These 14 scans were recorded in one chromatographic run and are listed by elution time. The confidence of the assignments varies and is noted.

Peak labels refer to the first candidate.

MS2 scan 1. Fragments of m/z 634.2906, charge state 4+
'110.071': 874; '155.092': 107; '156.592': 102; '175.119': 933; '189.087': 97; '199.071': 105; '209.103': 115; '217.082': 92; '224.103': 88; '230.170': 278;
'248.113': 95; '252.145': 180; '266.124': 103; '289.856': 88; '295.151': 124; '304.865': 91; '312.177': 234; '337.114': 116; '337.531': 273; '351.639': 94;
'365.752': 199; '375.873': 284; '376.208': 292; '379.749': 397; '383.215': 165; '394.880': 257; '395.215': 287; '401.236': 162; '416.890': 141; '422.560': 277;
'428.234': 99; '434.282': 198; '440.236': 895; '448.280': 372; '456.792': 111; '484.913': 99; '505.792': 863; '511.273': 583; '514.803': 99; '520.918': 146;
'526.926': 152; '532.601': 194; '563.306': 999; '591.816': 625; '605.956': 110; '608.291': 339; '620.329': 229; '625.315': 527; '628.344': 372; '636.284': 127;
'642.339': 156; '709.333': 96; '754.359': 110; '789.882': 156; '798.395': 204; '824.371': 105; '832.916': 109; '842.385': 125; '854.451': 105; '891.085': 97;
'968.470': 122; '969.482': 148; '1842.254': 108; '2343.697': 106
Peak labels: Imm-H = 110.07, y2²⁺ = 156.59, y1 = 175.12, internal-SE-CO = 189.09, internal-SE-H2O = 199.07, internal-AH = 209.10, internal-SE = 217.08, cleaved tag = 230.17, internal-GAH = 266.12, y2-NH3 = 295.15, y2 = 312.18, b5³⁺ = 337.53, b6³⁺ = 375.87, b6³⁺+i = 376.21, b3²⁺ = 379.75, y3 = 383.22, b7³⁺ = 394.88, b7³⁺+i = 395.22, b2 = 401.24, y4 = 440.24, b4²⁺ = 448.28, b5²⁺ = 505.79, y5 = 511.27, b6²⁺ = 563.31, b7²⁺ = 591.82, y6-NH3 = 608.29, y6 = 625.32, b8²⁺ = 642.34, y7 = 754.36, b11-H3PO4²⁺ = 798.40, y8-NH3 = 824.37
Top candidate: (+229.16)-GNK(+229.16)HDDGTQS(+79.97)DSENAGAHR
Estimated confidence: 0.85
Runners-up: (+229.16)-GNK(+229.16)HDDGTQSDS(+79.97)ENAGAHR (0.10)
Too few site-determining ions to place the modification firmly.
Mods: a TMT 6/10/11-plex tag on the N-terminus, a TMT 6/10/11-plex tag on K3 and phosphorylation on S10
Theoretical neutral mass: 2533.1349 Da
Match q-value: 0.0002
Measured neutral mass: 2533.133 Da

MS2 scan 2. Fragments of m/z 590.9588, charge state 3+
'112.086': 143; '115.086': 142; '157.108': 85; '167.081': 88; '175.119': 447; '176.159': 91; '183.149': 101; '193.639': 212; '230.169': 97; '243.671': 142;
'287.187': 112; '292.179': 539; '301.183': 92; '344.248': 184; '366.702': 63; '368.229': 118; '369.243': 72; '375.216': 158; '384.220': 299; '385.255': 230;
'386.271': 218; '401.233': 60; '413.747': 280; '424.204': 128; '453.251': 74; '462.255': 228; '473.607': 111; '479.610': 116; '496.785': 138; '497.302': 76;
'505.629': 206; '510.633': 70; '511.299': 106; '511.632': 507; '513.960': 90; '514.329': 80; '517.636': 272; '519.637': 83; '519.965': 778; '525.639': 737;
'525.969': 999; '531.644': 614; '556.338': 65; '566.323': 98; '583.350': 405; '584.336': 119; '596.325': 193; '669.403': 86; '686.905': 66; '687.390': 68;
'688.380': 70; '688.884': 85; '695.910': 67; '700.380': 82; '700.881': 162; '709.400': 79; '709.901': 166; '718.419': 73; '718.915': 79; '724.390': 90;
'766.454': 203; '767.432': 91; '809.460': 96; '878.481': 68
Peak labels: Imm-R-NH3 = 112.09, y1-H2O = 157.11, y1 = 175.12, b1²⁺ = 193.64, cleaved tag = 230.17, b3-H3PO4²⁺ = 292.18, y3-NH3 = 368.23, y3 = 385.26, b1 = 386.27, y7²⁺ = 413.75, b5-H3PO4²⁺ = 424.20, y9-H3PO4²⁺ = 496.79, b2-NH3 = 497.30, b2 = 514.33, b3-H3PO4 = 583.35, y7-NH3 = 809.46
Top candidate: (+229.16)-RQS(+79.97)PS(+79.97)PSTRPIR
Estimated confidence: 0.98
Mods: a TMT 6/10/11-plex tag on the N-terminus, phosphorylation on S3 and phosphorylation on S5
Theoretical neutral mass: 1769.8542 Da
Measured neutral mass: 1769.855 Da

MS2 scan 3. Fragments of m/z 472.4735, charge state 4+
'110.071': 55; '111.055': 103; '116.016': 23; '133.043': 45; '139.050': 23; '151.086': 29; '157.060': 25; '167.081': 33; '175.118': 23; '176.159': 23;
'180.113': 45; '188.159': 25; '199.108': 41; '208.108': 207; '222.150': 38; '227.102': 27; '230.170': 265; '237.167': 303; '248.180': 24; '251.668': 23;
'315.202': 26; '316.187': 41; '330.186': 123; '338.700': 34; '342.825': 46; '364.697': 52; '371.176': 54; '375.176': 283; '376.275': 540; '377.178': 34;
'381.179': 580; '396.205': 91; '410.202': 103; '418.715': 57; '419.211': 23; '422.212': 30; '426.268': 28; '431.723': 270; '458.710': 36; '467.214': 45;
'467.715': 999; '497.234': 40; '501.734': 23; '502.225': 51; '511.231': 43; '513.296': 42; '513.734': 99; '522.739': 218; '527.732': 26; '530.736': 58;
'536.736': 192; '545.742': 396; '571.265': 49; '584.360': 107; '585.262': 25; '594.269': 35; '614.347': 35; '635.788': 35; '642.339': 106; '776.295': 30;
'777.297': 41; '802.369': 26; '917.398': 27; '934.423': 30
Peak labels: Imm-C(cam) = 133.04, internal-PE-CO = 199.11, b2²⁺ = 222.15, internal-PE = 227.10, cleaved tag = 230.17, y2²⁺ = 237.17, b4²⁺ = 330.19, y1 = 376.28, b5²⁺ = 410.20, b2-NH3 = 426.27, b6-H2O²⁺ = 458.71, b6²⁺ = 467.72, b7-H2O²⁺ = 502.23, b7²⁺ = 511.23, b3-NH3 = 513.30, b8-H3PO4²⁺ = 545.74, y3-H2O = 584.36, b9-H3PO4²⁺ = 594.27, b4-NH3 = 642.34, b5-NH3 = 802.37, b6-NH3 = 917.40, b6 = 934.42
Top candidate: (+229.16)-GRSEC(+57.02)DSS(+79.97)PEPK(+229.16)
Estimated confidence: 0.80
Runners-up: (+229.16)-GRSEC(+57.02)DS(+79.97)SPEPK(+229.16) (0.20)
Too few site-determining ions to place the modification firmly.
Measured neutral mass: 1885.865 Da

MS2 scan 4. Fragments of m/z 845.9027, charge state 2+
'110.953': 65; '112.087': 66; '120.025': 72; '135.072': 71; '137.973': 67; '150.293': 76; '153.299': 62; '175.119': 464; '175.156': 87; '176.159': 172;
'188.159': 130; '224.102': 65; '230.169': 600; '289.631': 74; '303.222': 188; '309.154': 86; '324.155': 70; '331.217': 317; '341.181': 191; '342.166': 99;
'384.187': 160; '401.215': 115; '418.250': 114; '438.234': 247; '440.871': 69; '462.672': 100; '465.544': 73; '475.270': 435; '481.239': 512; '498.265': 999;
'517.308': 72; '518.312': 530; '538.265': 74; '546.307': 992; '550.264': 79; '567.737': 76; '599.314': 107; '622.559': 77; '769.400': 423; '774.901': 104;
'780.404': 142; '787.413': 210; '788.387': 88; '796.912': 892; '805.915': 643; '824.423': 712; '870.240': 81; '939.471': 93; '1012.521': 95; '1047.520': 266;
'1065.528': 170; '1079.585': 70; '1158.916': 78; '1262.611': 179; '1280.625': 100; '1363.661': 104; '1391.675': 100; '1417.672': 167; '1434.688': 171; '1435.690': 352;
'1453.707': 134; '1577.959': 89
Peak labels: Imm-R-NH3 = 112.09, y1 = 175.12, cleaved tag = 230.17, a1 = 303.22, internal-PPE = 324.16, b1 = 331.22, y3-NH3 = 384.19, y3 = 401.22, b2 = 418.25, b3 = 475.27, y4-NH3 = 481.24, y4 = 498.27, a4 = 518.31, b4 = 546.31, y5 = 599.31, b7-H3PO4 = 769.40, p-H3PO4²⁺ = 796.91, y7 = 824.42, y10-H3PO4 = 1047.52, y13-H3PO4 = 1262.61
Top candidate: (+229.16)-TSGAPGS(+79.97)PQTPPER
Estimated confidence: 0.95
Mods: a TMT 6/10/11-plex tag on the N-terminus and phosphorylation on S7
Theoretical neutral mass: 1689.7926 Da
Measured neutral mass: 1689.791 Da

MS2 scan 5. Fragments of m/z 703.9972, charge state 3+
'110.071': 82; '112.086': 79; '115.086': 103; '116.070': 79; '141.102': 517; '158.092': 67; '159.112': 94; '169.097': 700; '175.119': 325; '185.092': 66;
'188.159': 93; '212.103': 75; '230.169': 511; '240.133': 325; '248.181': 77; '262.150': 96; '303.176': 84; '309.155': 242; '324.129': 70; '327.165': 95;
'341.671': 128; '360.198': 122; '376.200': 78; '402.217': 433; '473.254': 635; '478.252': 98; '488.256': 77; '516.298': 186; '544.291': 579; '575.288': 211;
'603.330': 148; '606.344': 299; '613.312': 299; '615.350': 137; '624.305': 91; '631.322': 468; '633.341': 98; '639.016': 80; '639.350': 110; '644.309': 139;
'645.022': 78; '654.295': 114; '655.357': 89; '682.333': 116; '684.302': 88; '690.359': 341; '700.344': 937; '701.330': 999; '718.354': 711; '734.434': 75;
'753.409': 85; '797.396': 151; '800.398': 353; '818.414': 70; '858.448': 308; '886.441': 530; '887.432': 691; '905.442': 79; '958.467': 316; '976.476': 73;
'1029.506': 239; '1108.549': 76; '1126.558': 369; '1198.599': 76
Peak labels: Imm-R-NH3 = 112.09, internal-PA-CO = 141.10, y1-NH3 = 158.09, internal-PA = 169.10, y1 = 175.12, internal-SP = 185.09, cleaved tag = 230.17, internal-APA = 240.13, y3 = 303.18, internal-PAAS = 327.17, y4 = 360.20, b2 = 402.22, b3 = 473.25, y5 = 488.26, a4 = 516.30, b4 = 544.29, y6 = 575.29, a5 = 603.33, b5-H2O = 613.31, b5 = 631.32, y7-H3PO4 = 644.31, a6 = 690.36, b6-H2O = 700.34, y8-H3PO4 = 701.33, b6 = 718.35, b7-H2O = 797.40, y9-H3PO4 = 800.40, a8 = 858.45, b8 = 886.44, y10-H3PO4 = 887.43, y11-H3PO4 = 958.47, y12-H3PO4 = 1029.51, y13-H3PO4 = 1126.56
Top candidate: (+229.16)-GDAASSPAPAASVGS(+79.97)SQGGAR
Estimated confidence: 0.95
Mods: a TMT 6/10/11-plex tag on the N-terminus and phosphorylation on S15
Theoretical neutral mass: 2108.9691 Da
Measured neutral mass: 2108.970 Da

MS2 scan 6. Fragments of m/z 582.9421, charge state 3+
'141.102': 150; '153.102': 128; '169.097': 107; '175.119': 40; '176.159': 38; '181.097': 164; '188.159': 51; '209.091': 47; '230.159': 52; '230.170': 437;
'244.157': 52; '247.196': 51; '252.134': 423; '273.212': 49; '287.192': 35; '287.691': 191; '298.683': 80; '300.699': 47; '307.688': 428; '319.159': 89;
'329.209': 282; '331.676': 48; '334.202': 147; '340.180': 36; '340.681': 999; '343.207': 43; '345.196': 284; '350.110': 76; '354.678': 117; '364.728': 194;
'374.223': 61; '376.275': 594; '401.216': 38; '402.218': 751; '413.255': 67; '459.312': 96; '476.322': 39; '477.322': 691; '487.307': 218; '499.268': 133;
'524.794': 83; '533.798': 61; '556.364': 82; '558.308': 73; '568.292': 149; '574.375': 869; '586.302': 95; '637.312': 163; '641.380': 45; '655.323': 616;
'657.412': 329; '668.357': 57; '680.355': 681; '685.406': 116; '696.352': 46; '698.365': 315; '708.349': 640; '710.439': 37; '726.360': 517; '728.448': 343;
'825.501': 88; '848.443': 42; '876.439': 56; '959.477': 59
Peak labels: internal-AP-CO = 141.10, internal-AP = 169.10, y2-H2O²⁺ = 230.16, cleaved tag = 230.17, y3²⁺ = 287.69, y4-H3PO4²⁺ = 329.21, b1 = 345.20, internal-PAT(+79.97) = 350.11, y5-H3PO4²⁺ = 364.73, a2 = 374.22, y1 = 376.28, b2 = 402.22, y6-H3PO4²⁺ = 413.26, y2-H2O = 459.31, y2 = 477.32, b3 = 499.27, y3-H2O = 556.36, a4 = 558.31, b4-H2O = 568.29, y3 = 574.38, b4 = 586.30, b5-H3PO4 = 655.32, y4-H3PO4 = 657.41, b6-H3PO4 = 726.36, y5-H3PO4 = 728.45, y6-H3PO4 = 825.50
Top candidate: (+229.16)-DGPSS(+79.97)APAT(+79.97)PTK(+229.16)
Estimated confidence: 0.95
Mods: a TMT 6/10/11-plex tag on the N-terminus, phosphorylation on S5, phosphorylation on T9 and a TMT 6/10/11-plex tag on K12
Theoretical neutral mass: 1745.8044 Da
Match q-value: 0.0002
Measured neutral mass: 1745.804 Da

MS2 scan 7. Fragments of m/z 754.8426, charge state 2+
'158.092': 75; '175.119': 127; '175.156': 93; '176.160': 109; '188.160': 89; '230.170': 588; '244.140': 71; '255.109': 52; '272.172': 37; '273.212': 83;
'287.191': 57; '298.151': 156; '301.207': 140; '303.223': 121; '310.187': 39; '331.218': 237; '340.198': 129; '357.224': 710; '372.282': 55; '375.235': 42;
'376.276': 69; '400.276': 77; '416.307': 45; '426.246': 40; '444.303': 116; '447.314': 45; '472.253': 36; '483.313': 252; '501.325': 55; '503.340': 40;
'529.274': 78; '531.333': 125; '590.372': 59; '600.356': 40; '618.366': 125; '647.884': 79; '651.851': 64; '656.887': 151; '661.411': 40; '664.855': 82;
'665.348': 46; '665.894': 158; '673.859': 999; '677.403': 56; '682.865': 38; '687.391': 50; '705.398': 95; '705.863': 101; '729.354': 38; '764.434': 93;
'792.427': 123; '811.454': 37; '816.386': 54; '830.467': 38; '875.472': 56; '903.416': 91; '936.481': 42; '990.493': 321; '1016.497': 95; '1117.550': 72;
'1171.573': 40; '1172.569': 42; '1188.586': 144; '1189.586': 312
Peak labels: y1-NH3 = 158.09, y1 = 175.12, cleaved tag = 230.17, y2-H3PO4 = 244.14, a1 = 303.22, b1 = 331.22, y3-H3PO4 = 357.22, a2 = 416.31, b2 = 444.30, y4-H3PO4 = 472.25, a3 = 503.34, b3 = 531.33, a4 = 590.37, b4-H2O = 600.36, b4 = 618.37, a5 = 677.40, b5-H2O = 687.39, b5 = 705.40, p-H3PO4²⁺ = 705.86, a6 = 764.43, b6 = 792.43, b7-CH4SO = 875.47, b8-CH4SO = 990.49
Top candidate: (+229.16)-TLSSSSM(+15.99)DLS(+79.97)R
Estimated confidence: 0.90
Mods: a TMT 6/10/11-plex tag on the N-terminus, oxidation on M7 and phosphorylation on S10
Theoretical neutral mass: 1507.6792 Da
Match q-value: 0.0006
Measured neutral mass: 1507.671 Da

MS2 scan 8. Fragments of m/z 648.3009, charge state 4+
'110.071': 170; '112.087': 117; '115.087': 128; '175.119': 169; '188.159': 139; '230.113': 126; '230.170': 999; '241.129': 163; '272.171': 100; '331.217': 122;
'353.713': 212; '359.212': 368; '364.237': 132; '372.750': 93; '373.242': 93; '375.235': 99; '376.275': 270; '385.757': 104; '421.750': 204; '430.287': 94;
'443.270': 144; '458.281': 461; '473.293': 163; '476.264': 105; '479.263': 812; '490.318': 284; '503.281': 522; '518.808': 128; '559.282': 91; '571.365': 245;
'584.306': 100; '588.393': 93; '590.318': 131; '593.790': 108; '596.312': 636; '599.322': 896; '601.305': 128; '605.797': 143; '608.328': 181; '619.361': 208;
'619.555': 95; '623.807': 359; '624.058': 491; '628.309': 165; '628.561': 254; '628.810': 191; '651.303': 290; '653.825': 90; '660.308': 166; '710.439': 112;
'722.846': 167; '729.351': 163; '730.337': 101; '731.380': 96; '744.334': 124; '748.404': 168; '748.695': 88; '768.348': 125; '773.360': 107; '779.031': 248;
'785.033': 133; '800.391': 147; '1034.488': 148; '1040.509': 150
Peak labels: Imm-R-NH3 = 112.09, cleaved tag = 230.17, a1 = 331.22, b1 = 359.21, b4²⁺ = 364.24, y1 = 376.28, b5²⁺ = 421.75, a2 = 430.29, b2 = 458.28, y2-NH3 = 473.29, b6²⁺ = 479.26, y2 = 490.32, y6²⁺ = 503.28, b7²⁺ = 559.28, b3 = 571.37, b8-H3PO4²⁺ = 593.79, y8²⁺ = 596.31, y3 = 619.36, p-H3PO4⁴⁺ = 623.81, p-H3PO4⁴⁺+i = 624.06, b9-H3PO4²⁺ = 651.30, y9²⁺ = 653.83, b4-NH3 = 710.44, y4-NH3 = 731.38, b11-H3PO4²⁺ = 744.33, y4 = 748.40, y11-H3PO4²⁺ = 768.35
Top candidate: (+229.16)-EVLRDDC(+57.02)S(+79.97)DGETREENK(+229.16)
Estimated confidence: 0.99
Mods: a TMT 6/10/11-plex tag on the N-terminus, carbamidomethylation on C7, phosphorylation on S8 and a TMT 6/10/11-plex tag on K17
Theoretical neutral mass: 2589.1784 Da
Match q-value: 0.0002
Measured neutral mass: 2589.174 Da

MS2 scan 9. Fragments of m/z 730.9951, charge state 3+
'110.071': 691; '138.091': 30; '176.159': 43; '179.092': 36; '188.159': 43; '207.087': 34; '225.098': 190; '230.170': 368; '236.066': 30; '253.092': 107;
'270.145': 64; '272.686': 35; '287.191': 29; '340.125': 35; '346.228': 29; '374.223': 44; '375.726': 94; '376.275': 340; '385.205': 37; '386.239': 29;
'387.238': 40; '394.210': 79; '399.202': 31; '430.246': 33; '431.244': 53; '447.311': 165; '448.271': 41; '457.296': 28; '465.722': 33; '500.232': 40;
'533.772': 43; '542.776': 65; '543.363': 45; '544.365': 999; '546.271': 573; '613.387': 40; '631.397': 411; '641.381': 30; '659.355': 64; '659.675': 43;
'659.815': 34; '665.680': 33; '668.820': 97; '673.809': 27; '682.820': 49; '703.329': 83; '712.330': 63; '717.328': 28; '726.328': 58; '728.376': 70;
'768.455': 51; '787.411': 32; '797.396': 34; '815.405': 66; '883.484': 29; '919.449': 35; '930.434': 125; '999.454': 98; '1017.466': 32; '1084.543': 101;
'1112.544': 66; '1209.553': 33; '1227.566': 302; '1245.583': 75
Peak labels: Imm-H = 110.07, internal-HS-H2O = 207.09, internal-HS = 225.10, cleaved tag = 230.17, internal-DH = 253.09, y3²⁺ = 272.69, b1 = 287.19, internal-DHS = 340.13, a2 = 346.23, b2 = 374.22, y5-H2O²⁺ = 375.73, y1 = 376.28, b3 = 431.24, y2 = 447.31, y3 = 544.37, b4 = 546.27, y4-H2O = 613.39, y4 = 631.40, b5 = 659.36, b6-H3PO4 = 728.38, y5 = 768.46, b7-H3PO4 = 815.41, y6 = 883.48, b8-H3PO4 = 930.43
Top candidate: (+229.16)-GSGDIS(+79.97)SDS(+79.97)IDHSPAK(+229.16)
Estimated confidence: 0.45
Runners-up: (+229.16)-GSGDISS(+79.97)DS(+79.97)IDHSPAK(+229.16) (0.30); (+229.16)-GSGDIS(+79.97)SDSIDHS(+79.97)PAK(+229.16) (0.15); (+229.16)-GSGDISS(+79.97)DSIDHS(+79.97)PAK(+229.16) (0.10)
Too few site-determining ions to place the modification firmly.
Measured neutral mass: 2189.963 Da

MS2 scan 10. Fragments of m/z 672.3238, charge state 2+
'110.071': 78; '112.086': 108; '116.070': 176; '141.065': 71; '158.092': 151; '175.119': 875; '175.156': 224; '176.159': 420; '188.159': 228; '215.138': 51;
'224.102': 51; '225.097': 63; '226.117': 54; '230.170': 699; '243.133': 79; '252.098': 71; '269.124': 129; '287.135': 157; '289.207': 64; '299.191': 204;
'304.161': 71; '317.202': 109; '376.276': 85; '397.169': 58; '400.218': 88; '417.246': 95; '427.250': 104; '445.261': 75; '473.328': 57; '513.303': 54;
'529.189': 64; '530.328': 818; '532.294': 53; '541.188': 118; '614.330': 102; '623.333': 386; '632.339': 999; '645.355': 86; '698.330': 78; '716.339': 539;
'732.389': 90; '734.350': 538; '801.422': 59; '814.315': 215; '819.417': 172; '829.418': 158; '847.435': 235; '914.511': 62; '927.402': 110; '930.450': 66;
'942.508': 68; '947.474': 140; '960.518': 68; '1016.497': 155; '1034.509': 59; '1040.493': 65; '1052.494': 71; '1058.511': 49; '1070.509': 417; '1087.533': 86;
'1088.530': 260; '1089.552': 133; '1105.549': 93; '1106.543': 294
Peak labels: Imm-R-NH3 = 112.09, y1-NH3 = 158.09, y1 = 175.12, cleaved tag = 230.17, y2-NH3 = 287.14, y2 = 304.16, b1 = 397.17, y3-NH3 = 400.22, y3 = 417.25, b2-H3PO4 = 427.25, y4-NH3 = 513.30, y4 = 530.33, p-H3PO4²⁺ = 623.33, y5 = 645.36, b5-H3PO4 = 716.34, y6 = 732.39, b5 = 814.32, y7 = 819.42, b6-H3PO4 = 829.42, b6 = 927.40, y8-NH3 = 930.45, b7-H3PO4 = 942.51, y8 = 947.47, b7 = 1040.49
Top candidate: (+229.16)-S(+79.97)QSSDLLER
Estimated confidence: 0.98
Mods: a TMT 6/10/11-plex tag on the N-terminus and phosphorylation on S1
Theoretical neutral mass: 1342.6333 Da
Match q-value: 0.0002
Measured neutral mass: 1342.633 Da

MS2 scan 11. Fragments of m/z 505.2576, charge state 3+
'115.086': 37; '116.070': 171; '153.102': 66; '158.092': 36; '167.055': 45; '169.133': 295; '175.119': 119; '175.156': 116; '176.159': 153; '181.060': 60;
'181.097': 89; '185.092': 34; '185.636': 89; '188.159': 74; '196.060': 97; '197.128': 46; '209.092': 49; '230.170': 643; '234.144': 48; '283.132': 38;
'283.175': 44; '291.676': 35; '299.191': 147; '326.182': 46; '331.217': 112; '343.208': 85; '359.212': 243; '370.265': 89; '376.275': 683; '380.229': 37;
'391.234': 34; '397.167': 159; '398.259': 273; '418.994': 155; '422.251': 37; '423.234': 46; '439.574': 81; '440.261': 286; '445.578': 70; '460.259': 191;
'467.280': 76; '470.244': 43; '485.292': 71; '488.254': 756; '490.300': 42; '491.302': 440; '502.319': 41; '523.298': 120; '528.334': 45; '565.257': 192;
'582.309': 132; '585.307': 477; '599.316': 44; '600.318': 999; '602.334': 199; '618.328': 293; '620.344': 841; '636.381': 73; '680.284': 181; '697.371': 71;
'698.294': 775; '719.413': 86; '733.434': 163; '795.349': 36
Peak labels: internal-PV-CO = 169.13, internal-PV = 197.13, cleaved tag = 230.17, y1 = 376.28, b1 = 397.17, b2-H3PO4 = 398.26, b3-H3PO4 = 485.29, y2 = 491.30, b3-H2O = 565.26, b4-H3PO4 = 600.32, y3-H2O = 602.33, y3 = 620.34, b4-H2O = 680.28, b5-H3PO4 = 697.37, b4 = 698.29, y4 = 719.41, b5 = 795.35
Top candidate: (+229.16)-S(+79.97)VSDPVEDK(+229.16)
Estimated confidence: 0.99
Mods: a TMT 6/10/11-plex tag on the N-terminus, phosphorylation on S1 and a TMT 6/10/11-plex tag on K9
Theoretical neutral mass: 1512.7479 Da
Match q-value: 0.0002
Measured neutral mass: 1512.751 Da

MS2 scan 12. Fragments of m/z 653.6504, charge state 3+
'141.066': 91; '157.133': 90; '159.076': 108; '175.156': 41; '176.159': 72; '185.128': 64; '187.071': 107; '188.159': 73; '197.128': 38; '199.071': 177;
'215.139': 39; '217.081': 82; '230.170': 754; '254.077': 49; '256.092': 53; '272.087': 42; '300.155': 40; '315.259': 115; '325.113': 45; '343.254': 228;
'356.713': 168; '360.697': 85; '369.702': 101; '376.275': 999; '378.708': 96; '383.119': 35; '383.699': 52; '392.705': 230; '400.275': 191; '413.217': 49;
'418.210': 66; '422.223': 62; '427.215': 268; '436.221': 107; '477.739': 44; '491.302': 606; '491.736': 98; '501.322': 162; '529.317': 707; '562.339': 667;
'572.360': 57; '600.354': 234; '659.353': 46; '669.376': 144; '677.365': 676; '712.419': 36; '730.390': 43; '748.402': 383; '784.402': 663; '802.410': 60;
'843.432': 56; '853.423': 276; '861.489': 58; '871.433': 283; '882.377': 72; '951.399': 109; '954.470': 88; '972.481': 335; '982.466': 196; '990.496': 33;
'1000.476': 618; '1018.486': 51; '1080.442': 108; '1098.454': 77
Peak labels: internal-LA-CO = 157.13, internal-GE-CO = 159.08, internal-LA = 185.13, internal-GE = 187.07, internal-SE-H2O = 199.07, internal-SE = 217.08, cleaved tag = 230.17, internal-LAD = 300.16, a1 = 315.26, b1 = 343.25, y1 = 376.28, b2 = 400.28, y2 = 491.30, a3 = 501.32, b3 = 529.32, y3 = 562.34, a4 = 572.36, b4 = 600.35, y4-H2O = 659.35, b5-H3PO4 = 669.38, y4 = 677.37, y5-H2O = 730.39, y5 = 748.40, b6-H3PO4 = 784.40, y6 = 861.49, b7-H3PO4 = 871.43, b6 = 882.38, b7-H2O = 951.40, b8-H3PO4 = 1000.48, b8-H2O = 1080.44, b8 = 1098.45
Top candidate: (+229.16)-LGEAS(+79.97)DSELADADK(+229.16)
Estimated confidence: 0.99
Mods: a TMT 6/10/11-plex tag on the N-terminus, phosphorylation on S5 and a TMT 6/10/11-plex tag on K14
Theoretical neutral mass: 1957.9287 Da
Measured neutral mass: 1957.929 Da

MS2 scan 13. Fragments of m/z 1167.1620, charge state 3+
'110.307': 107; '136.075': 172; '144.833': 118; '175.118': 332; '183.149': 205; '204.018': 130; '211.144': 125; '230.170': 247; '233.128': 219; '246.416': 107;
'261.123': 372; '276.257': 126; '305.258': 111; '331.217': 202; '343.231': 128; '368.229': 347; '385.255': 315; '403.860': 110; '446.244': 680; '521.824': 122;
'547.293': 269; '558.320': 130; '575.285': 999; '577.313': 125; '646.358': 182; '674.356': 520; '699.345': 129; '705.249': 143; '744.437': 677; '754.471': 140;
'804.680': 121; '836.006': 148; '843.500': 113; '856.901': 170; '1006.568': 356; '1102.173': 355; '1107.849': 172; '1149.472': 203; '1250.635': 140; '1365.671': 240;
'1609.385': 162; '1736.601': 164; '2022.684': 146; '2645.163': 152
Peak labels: Imm-Y = 136.08, y1 = 175.12, internal-PL-CO = 183.15, internal-PL = 211.14, cleaved tag = 230.17, internal-PY-CO = 233.13, internal-PY = 261.12, b1 = 331.22, y3-NH3 = 368.23, y3 = 385.26, b2 = 446.24, a3 = 547.29, b3 = 575.29, a4 = 646.36, b4 = 674.36, y6 = 744.44, y7 = 843.50, y8 = 1006.57, y10 = 1250.64, y11 = 1365.67
Top candidate: (+229.16)-TDEVPAGGS(+79.97)RS(+79.97)EAEDEDDEDYVPYVPLR
Estimated confidence: 0.90
Mods: a TMT 6/10/11-plex tag on the N-terminus, phosphorylation on S9 and phosphorylation on S11
Theoretical neutral mass: 3498.4592 Da
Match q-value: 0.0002
Measured neutral mass: 3498.464 Da

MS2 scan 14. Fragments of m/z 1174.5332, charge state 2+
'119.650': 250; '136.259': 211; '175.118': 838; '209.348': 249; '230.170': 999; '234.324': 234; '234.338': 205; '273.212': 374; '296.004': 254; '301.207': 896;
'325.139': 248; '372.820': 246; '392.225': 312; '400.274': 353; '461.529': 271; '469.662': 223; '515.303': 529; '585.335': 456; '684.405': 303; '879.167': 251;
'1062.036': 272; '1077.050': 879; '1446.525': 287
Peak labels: y1 = 175.12, cleaved tag = 230.17, a1 = 273.21, b1 = 301.21, b2 = 400.27, b3 = 515.30, y5 = 585.34, y6 = 684.41
Top candidate: (+229.16)-AVDS(+79.97)S(+79.97)SEEIEVEVPVVDR
Estimated confidence: 0.30
Runners-up: (+229.16)-AVDSS(+79.97)S(+79.97)EEIEVEVPVVDR (0.30); (+229.16)-AVDS(+79.97)SS(+79.97)EEIEVEVPVVDR (0.25)
Too few site-determining ions to place the modification firmly.
Measured neutral mass: 2347.052 Da

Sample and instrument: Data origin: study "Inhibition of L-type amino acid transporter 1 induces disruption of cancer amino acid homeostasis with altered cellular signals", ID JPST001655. The origin of the sample is Homo sapiens. Sample details: material: biliary tract cancer cells; strain: KKU-100; time: 30 min; extract: Fe(III)-IMAC phosphopeptide enrichment. The enzyme used for digestion was trypsin. Spectra were acquired on Q Exactive.